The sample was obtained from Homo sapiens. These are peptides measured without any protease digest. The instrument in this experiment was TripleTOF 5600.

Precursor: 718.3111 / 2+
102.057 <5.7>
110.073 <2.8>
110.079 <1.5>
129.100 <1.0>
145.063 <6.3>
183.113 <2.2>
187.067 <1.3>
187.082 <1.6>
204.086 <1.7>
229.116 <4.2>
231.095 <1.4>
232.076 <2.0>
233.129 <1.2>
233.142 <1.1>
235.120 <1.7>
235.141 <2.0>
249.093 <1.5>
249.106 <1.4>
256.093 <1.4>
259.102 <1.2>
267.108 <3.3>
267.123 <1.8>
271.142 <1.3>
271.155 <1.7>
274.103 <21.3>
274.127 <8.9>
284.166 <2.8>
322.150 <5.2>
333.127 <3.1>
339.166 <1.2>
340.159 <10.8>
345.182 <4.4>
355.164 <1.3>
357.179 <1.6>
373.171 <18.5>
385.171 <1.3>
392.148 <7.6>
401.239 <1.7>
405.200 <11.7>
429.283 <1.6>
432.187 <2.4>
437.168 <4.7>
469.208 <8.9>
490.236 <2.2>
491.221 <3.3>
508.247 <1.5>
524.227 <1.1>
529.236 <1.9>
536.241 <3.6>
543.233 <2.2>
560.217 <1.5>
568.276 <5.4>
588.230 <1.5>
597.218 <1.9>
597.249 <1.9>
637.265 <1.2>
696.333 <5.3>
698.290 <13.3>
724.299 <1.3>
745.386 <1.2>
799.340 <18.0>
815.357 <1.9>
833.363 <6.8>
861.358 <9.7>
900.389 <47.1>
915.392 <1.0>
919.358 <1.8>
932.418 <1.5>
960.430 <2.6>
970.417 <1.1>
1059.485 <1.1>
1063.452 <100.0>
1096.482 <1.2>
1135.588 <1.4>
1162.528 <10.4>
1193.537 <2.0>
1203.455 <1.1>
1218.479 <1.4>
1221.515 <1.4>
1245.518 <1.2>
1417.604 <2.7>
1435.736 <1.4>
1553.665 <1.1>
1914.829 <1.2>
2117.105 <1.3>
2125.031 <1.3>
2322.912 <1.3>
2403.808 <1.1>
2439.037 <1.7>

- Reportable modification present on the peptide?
  No modification to report.

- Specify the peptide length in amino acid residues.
  Residues: 13.

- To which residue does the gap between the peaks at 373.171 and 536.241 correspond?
  The gap is 163.070, which matches tyrosine (Y), residue mass 163.063.

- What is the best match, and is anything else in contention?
  SGEVYTCQVEHPS (very high)

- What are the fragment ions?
  y3 at 340.159 | y4 at 469.208 | y5 at 568.276 | y6 at 696.333 | y7 at 799.340 | y8 at 900.389 | y9 at 1063.452 | y10 at 1162.528 | b2 at 145.063 | b3 at 274.103 | b4 at 373.171 | b5 at 536.241 | b6 at 637.265 | b10 at 1096.482 | y3-H2O at 322.150 | b3-H2O at 256.093 | b4-H2O at 355.164 | a4 at 345.182 | a5 at 508.247 | EV internal at 229.116 | CQ internal at 232.076 | HP internal at 235.120 | EH internal at 267.108 | TCQ internal at 333.127 | QVE-H2O internal at 339.166 | QVE internal at 357.179 | TCQV internal at 432.187 | immonium E at 102.057 | immonium H at 110.073